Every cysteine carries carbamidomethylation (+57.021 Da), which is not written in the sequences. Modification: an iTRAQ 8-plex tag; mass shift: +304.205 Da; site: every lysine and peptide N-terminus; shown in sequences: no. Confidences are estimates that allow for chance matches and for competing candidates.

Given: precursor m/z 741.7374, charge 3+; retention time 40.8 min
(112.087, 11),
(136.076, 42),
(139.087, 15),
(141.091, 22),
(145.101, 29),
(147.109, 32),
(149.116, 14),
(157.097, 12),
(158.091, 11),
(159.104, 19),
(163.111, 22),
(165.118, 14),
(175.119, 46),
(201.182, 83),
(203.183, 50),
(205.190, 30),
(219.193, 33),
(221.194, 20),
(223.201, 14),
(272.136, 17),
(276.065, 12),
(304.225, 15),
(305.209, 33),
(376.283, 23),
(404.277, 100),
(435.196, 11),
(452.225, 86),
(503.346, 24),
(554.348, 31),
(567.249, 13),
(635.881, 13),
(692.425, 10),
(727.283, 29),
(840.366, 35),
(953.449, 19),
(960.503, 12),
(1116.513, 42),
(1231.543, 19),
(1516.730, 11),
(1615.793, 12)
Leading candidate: VVGKDYLLCDYNR (secure, 99%)
Modified residues: only the fixed ones
Chemical formula: C85[13C]14H159N25[15N]2O28S
Calculated monoisotopic mass: 2222.1979 Da
Matched intensity: 56%
Cleavages seen: 10 of 12
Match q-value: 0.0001
Peak assignments: 175.119 = y1; 452.225 = y3; 567.249 = y4; 727.283 = y5; 840.366 = y6; 953.449 = y7; 1116.513 = y8; 1231.543 = y9; 404.277 = b1; 503.346 = b2; 554.348 = b5^2+; 635.881 = b6^2+; 692.425 = b7^2+; 158.091 = y1-17; 272.136 = y2-17; 435.196 = y3-17; 376.283 = a1; 157.097 = internal VG; 276.065 = internal CD; 112.087 = imm R-17; 136.076 = imm Y

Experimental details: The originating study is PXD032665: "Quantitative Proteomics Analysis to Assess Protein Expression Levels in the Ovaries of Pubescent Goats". The sample was taken from Capra hircus. Sample conditions: strain: Anhui white goat; material: ovary; itraq mix: prepubertal and pubertal ovaries. Peptides were produced with trypsin as the protease. The measurements were made on Q Exactive HF.